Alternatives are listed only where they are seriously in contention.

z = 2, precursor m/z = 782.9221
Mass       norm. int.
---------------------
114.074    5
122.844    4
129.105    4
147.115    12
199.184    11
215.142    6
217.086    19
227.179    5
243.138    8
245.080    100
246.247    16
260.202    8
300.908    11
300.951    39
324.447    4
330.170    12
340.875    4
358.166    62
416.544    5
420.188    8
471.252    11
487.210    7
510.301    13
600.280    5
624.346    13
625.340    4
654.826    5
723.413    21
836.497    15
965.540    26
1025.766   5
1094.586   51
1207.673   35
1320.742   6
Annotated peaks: y1 +K 147.12, y2 +L 260.20, y4 +SY 510.30, y5 +N 624.35, y6 +V 723.41, y7 +L 836.50, y8 +E 965.54, y9 +E 1094.59, y10 +I 1207.67, b2 +DE 245.08, b3 +I 358.17, b4 +I 471.25, y1-H2O 129.11, a2 217.09, a3 330.17, int. II-CO 199.18, int. EI-CO 215.14, int. II 227.18, int. EI 243.14
Top hit: DEIIEELVNSYLK
Confidence: 99%
Molecular formula: C70H113N15O25; Precursor error: +16.9 ppm; Matched intensity: 77%; Bond coverage: 10 of 12; Residues whose order the peaks leave open: D1-E2, S10-Y11

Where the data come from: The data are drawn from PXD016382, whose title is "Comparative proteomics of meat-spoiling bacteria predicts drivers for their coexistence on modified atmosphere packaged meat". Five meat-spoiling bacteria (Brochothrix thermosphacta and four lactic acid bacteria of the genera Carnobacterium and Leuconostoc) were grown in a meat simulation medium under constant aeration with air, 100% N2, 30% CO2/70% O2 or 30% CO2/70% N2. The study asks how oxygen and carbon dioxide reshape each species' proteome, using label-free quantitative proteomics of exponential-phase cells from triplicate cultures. Experimental condition: material: bacterial cells; medium: meat simulation medium; time: exponential growth phase. The digest was prepared with trypsin. How were the spectra acquired? On Q Exactive HF-X, using HCD.